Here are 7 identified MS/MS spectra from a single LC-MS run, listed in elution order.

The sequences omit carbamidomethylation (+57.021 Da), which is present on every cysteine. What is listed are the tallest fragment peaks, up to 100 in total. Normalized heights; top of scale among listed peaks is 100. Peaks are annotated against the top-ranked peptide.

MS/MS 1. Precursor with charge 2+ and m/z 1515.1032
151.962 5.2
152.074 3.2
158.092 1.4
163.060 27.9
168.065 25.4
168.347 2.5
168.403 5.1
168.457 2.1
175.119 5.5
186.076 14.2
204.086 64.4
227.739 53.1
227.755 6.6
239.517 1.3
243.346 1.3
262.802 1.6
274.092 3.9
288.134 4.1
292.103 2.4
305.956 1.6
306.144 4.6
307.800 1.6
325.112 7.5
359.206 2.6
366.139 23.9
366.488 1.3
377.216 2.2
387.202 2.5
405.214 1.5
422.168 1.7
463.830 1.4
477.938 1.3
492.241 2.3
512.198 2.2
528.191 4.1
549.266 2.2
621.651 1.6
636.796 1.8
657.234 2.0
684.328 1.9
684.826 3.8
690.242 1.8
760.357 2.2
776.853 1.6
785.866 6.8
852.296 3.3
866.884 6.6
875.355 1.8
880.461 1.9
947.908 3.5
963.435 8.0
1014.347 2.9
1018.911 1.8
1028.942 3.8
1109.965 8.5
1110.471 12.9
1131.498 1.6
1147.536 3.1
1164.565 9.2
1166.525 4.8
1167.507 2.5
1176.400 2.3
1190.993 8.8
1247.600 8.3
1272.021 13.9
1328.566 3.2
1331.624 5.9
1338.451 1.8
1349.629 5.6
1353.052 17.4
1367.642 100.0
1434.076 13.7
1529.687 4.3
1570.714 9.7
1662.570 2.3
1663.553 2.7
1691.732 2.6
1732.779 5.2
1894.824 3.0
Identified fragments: 158.092 (y1-NH3); 168.065 (ox HexNAc-2H2O); 175.119 (y1); 186.076 (ox HexNAc-H2O); 204.086 (ox HexNAc); 288.134 (b3-H2O); 306.144 (b3); 366.139 (ox HexHexNAc); 377.216 (a4); 387.202 (b4-H2O); 405.214 (b4); 492.241 (y4); 528.191 (ox Hex2HexNAc); 549.266 (y5); 684.328 (Y1++); 760.357 (b8); 785.866 (Y2++); 866.884 (Y3++); 947.908 (Y4++); 1028.942 (Y5++); 1164.565 (Y0); 1367.642 (Y1); 1570.714 (Y2); 1732.779 (Y3); 1894.824 (Y4)
Likeliest peptide: FGTVPNGSTER with an N-glycan of about 1865 Da, composition not settled (good)

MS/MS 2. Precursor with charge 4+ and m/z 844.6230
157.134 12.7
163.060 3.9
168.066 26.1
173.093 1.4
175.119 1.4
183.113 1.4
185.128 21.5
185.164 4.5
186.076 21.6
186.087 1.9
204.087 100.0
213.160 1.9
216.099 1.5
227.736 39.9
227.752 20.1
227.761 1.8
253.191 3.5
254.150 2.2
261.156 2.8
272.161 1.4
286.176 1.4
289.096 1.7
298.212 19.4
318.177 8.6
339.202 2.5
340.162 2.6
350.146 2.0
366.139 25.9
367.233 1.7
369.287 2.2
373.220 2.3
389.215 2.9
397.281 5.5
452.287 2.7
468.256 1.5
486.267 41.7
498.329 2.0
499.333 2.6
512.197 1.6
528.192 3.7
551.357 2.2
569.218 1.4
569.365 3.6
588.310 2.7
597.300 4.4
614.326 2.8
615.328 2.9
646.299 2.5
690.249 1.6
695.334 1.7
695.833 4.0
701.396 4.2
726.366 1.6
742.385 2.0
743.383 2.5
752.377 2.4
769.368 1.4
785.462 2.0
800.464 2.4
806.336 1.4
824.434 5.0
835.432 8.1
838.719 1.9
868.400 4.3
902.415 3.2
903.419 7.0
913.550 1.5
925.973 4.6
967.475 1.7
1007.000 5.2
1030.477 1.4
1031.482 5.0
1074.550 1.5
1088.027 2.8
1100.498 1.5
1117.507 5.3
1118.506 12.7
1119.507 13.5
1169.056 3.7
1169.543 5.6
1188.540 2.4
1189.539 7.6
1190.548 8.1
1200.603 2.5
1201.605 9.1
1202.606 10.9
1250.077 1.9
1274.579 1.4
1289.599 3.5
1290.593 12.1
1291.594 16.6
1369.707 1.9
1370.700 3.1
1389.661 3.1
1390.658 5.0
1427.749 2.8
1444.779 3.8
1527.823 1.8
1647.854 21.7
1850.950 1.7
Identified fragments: 168.066 (ox HexNAc-2H2O); 175.119 (y1); 186.076 (ox HexNAc-H2O); 186.087 (b2); 204.087 (ox HexNAc); 254.150 (internal GTL-H2O); 272.161 (internal GTL); 366.139 (ox HexHexNAc); 373.220 (y3); 512.197 (ox HexHexNAcFuc); 528.192 (ox Hex2HexNAc); 588.310 (y5); 701.396 (y6); 800.464 (y7); 824.434 (Y1++); 913.550 (y8); 925.973 (Y2++); 1007.000 (Y3++); 1088.027 (Y4++); 1169.056 (Y5++); 1444.779 (Y0); 1647.854 (Y1); 1850.950 (Y2)
Likeliest peptide: AN(HexNAc4Hex6Fuc1)STGTLVITNPTR (good)
Modifications: an N-glycan of composition HexNAc4Hex6Fuc1 on N2 | Molecular formula: C134H227N23O76 | Precursor error: +0.7 ppm | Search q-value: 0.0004

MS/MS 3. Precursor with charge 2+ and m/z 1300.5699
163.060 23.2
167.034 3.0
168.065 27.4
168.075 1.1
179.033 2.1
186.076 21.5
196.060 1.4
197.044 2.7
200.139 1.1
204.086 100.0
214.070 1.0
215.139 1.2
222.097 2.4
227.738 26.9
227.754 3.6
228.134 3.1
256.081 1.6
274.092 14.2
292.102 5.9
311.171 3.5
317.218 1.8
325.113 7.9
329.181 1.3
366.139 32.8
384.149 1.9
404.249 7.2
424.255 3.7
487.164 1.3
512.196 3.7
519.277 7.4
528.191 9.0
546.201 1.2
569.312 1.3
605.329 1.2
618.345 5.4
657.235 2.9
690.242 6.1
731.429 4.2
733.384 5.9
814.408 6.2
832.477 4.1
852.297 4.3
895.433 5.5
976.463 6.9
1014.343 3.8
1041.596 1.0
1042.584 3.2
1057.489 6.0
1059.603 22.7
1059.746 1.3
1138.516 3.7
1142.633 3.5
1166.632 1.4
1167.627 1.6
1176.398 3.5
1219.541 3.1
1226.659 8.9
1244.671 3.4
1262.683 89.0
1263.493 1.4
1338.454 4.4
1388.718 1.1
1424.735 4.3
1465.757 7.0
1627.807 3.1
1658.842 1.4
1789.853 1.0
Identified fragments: 168.065 (ox HexNAc-2H2O); 186.076 (ox HexNAc-H2O); 200.139 (a2); 204.086 (ox HexNAc); 215.139 (internal LT); 228.134 (b2); 311.171 (b3-H2O); 317.218 (y3); 329.181 (b3); 366.139 (ox HexHexNAc); 404.249 (y4); 424.255 (b4-H2O); 519.277 (y5); 528.191 (ox Hex2HexNAc); 618.345 (y6); 731.429 (y7); 733.384 (Y2++); 814.408 (Y3++); 832.477 (y8); 895.433 (Y4++); 976.463 (Y5++); 1059.603 (Y0); 1262.683 (Y1); 1465.757 (Y2); 1627.807 (Y3); 1789.853 (Y4)
Likeliest peptide: NLTIVDSGLK carrying about 1541 Da of N-glycan of unsettled composition (good)

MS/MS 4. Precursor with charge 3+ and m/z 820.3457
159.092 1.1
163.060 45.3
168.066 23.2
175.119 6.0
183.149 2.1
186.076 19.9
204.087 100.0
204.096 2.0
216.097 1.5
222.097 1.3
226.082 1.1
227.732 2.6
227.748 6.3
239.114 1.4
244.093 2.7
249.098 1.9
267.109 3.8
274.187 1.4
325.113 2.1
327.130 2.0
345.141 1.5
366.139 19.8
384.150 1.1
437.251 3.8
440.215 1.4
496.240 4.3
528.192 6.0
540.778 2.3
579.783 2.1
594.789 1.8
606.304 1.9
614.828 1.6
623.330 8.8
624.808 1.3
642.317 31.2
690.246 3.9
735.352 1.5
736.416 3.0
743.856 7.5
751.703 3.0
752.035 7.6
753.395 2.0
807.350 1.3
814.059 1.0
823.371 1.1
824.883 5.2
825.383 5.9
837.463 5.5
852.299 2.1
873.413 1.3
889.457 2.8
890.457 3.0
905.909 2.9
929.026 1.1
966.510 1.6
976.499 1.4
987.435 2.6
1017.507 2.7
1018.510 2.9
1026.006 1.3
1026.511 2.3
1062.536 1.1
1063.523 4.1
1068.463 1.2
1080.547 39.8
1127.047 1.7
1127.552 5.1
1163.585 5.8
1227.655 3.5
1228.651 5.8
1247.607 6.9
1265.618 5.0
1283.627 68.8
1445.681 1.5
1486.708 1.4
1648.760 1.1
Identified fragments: 159.092 (W immonium); 168.066 (ox HexNAc-2H2O); 175.119 (y1); 186.076 (ox HexNAc-H2O); 204.087 (ox HexNAc); 216.097 (a2); 226.082 (b2-H2O); 244.093 (b2); 274.187 (y2); 327.130 (b3-H2O); 345.141 (b3); 366.139 (ox HexHexNAc); 437.251 (y3); 440.215 (b4-H2O); 496.240 (Y2+++); 528.192 (ox Hex2HexNAc); 540.778 (Y0++); 606.304 (y4-NH3); 623.330 (y4); 642.317 (Y1++); 736.416 (y5); 743.856 (Y2++); 824.883 (Y3++); 825.383 (Y3++ iso1); 837.463 (y6); 905.909 (Y4++); 966.510 (y7); 1080.547 (Y0); 1283.627 (Y1); 1486.708 (Y2); 1648.760 (Y3)
Likeliest peptide: N(HexNAc2Hex6)ETIWYVR (good)
Modifications: an N-glycan of composition HexNAc2Hex6 on N1 | Molecular formula: C102H159N15O54 | Precursor error: -0.2 ppm | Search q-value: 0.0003

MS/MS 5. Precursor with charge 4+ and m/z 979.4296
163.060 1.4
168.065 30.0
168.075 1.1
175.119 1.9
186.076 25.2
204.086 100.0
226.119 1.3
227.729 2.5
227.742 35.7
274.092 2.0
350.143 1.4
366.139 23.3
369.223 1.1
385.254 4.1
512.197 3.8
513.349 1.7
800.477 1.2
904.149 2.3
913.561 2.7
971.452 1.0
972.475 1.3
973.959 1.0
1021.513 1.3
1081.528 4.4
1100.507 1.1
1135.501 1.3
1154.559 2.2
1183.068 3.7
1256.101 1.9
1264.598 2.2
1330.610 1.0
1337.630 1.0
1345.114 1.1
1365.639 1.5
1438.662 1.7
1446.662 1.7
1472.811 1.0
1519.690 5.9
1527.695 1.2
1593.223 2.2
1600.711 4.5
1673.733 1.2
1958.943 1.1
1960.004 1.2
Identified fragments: 168.065 (ox HexNAc-2H2O); 175.119 (y1); 186.076 (ox HexNAc-H2O); 204.086 (ox HexNAc); 366.139 (ox HexHexNAc); 385.254 (y3); 512.197 (ox HexHexNAcFuc); 513.349 (y4); 800.477 (y6); 913.561 (y7); 1081.528 (Y1++); 1154.559 (Y1+Fuc++); 1183.068 (Y2++); 1256.101 (Y2+Fuc++); 1345.114 (Y4++); 1472.811 (y12)
Likeliest peptide: GEGNETNNMVITWKPLR carrying about 1956 Da of N-glycan of unsettled composition (good)

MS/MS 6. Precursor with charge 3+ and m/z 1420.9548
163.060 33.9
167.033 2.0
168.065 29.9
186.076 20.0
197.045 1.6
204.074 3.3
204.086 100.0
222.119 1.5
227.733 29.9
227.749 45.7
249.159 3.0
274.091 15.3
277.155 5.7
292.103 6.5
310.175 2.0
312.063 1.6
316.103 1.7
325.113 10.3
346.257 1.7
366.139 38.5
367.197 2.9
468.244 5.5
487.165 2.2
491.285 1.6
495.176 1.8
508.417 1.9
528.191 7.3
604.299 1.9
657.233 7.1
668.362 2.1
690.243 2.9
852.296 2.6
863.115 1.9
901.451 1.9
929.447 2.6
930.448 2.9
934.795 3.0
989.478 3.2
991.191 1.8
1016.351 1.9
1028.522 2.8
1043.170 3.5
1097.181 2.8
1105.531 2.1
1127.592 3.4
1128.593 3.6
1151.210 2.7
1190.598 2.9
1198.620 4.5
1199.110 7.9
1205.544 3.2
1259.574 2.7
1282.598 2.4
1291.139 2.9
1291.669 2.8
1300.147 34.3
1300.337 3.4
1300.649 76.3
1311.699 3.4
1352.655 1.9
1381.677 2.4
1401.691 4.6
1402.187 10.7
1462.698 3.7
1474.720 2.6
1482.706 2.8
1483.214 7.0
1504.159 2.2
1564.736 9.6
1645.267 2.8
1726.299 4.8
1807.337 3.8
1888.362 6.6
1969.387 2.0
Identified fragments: 168.065 (ox HexNAc-2H2O); 186.076 (ox HexNAc-H2O); 204.086 (ox HexNAc); 249.159 (a2); 277.155 (b2); 310.175 (y2); 366.139 (ox HexHexNAc); 367.197 (y3); 468.244 (y4); 491.285 (b4); 528.191 (ox Hex2HexNAc); 668.362 (y6); 901.451 (a7); 929.447 (b7); 930.448 (b7 iso1); 934.795 (Y2+++); 1028.522 (b8); 1127.592 (b9); 1128.593 (b9 iso1); 1198.620 (b10); 1300.147 (Y1++); 1300.649 (Y1++ iso1); 1311.699 (b11); 1401.691 (Y2++); 1402.187 (Y2++ iso1); 1482.706 (Y3++); 1483.214 (Y3++ iso1)
Likeliest peptide: YIITWDHVVALSNESTVTGYK carrying about 1865 Da of N-glycan of unsettled composition (good)

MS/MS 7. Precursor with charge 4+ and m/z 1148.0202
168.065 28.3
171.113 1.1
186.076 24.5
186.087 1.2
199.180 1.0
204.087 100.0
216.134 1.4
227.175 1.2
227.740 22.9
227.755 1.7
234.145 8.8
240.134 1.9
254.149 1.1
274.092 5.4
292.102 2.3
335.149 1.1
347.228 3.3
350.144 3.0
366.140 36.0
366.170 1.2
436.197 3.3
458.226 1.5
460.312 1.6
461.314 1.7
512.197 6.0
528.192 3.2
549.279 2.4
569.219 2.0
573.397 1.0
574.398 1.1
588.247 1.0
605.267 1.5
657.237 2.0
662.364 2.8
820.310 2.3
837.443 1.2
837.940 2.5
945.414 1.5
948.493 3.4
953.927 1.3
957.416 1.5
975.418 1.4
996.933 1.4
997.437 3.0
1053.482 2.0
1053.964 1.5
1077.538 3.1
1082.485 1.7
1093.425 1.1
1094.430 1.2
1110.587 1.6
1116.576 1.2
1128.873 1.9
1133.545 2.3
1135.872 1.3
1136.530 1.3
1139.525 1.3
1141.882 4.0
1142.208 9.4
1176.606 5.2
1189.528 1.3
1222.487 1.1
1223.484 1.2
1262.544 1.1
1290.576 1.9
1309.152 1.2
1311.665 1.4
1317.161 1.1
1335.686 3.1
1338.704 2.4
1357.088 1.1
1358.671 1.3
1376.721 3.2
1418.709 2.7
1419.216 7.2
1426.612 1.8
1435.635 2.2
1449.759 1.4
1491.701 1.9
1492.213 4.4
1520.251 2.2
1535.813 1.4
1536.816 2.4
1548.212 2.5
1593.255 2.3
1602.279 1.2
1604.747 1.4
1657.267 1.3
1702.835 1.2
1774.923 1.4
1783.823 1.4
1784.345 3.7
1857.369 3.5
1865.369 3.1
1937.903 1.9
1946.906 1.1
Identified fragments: 168.065 (ox HexNAc-2H2O); 186.076 (ox HexNAc-H2O); 186.087 (internal QG); 199.180 (internal IL-CO); 204.087 (ox HexNAc); 227.175 (internal IL); 335.149 (y2); 366.140 (ox HexHexNAc); 436.197 (y3); 512.197 (ox HexHexNAcFuc); 528.192 (ox Hex2HexNAc); 549.279 (y4); 588.247 (b6-NH3); 605.267 (b6); 662.364 (y5); 948.493 (y9); 1077.538 (y10); 1176.606 (y11); 1317.161 (Y0++); 1358.671 (b13); 1376.721 (y13); 1418.709 (Y1++); 1419.216 (Y1++ iso1); 1520.251 (Y2++)
Likeliest peptide: GSQGQFPLTQNVTVVEGGTAILTCR with an N-glycan of about 1956 Da, composition not settled (good)

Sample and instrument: Proteolysis: trypsin. The fragmentation method was HCD.